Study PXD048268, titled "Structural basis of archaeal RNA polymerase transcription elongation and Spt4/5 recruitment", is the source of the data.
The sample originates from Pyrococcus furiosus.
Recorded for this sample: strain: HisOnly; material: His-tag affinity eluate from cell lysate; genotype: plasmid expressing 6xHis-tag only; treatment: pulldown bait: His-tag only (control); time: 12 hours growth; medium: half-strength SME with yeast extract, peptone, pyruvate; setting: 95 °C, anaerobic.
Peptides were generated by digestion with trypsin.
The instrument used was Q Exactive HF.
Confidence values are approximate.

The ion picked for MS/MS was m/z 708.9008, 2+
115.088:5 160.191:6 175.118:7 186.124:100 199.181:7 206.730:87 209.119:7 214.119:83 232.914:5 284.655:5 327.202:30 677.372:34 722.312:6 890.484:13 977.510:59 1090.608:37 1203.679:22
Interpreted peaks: 175.118: y1, 186.124: a2, 214.119: b2, 327.202: b3, 677.372: y6, 890.484: y8, 977.510: y9, 1090.608: y10, 1203.679: y11
Call: NVIISNVGFIANR (99%)
Modified residues: none; Monoisotopic mass: 1415.7885 Da; Precursor mass error: -1.0 ppm; Taxon: Pyrococcus furiosus; Observed mass: 1415.787 Da